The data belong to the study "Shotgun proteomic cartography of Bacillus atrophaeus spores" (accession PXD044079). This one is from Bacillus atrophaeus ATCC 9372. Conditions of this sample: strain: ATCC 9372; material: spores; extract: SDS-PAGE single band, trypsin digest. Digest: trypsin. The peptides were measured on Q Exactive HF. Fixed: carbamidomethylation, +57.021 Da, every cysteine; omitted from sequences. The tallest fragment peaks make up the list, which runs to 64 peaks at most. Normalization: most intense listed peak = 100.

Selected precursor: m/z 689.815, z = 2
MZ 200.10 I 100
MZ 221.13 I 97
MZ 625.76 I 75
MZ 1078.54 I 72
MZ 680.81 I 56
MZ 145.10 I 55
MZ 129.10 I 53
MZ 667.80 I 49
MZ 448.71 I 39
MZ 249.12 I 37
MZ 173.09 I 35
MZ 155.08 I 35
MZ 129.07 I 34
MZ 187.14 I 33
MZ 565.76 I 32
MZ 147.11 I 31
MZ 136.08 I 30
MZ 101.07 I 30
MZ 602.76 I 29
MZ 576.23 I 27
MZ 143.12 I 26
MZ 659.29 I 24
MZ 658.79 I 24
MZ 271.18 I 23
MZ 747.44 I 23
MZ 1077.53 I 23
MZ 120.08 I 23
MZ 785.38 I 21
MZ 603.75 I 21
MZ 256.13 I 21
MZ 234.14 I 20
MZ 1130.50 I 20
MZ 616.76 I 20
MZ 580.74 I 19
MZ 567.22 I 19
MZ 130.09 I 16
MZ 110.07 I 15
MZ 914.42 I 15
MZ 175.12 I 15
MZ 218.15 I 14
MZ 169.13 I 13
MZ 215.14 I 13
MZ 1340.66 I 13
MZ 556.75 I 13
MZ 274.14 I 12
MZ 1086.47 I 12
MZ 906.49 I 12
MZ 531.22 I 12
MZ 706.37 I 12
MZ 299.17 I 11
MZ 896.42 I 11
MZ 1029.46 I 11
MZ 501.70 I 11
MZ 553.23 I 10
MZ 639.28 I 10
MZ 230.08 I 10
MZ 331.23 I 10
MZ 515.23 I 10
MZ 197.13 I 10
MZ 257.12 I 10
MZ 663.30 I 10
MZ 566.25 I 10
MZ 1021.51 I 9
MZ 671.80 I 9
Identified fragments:
- 147.11: y1
- 747.44: y7
- 914.42: y8
- 1029.46: y9
- 515.23: y9(2+)
- 1130.50: y10
- 565.76: y10(2+)
- 639.28: y11(2+)
- 249.12: b2
- 129.10: y1-H2O
- 130.09: y1-NH3
- 896.42: y8-H2O
- 448.71: y8-H2O(2+)
- 556.75: y10-H2O(2+)
- 221.13: a2
- 680.81: precursor-H2O(2+)
- 120.08: imm F
- 136.08: imm Y
Suggested sequence: TFTDEPYGIAVK with a calcium ion in place of two protons (+37.947 Da); the site is not settled (confidence 90%)
Precursor neutral mass: 1377.615 Da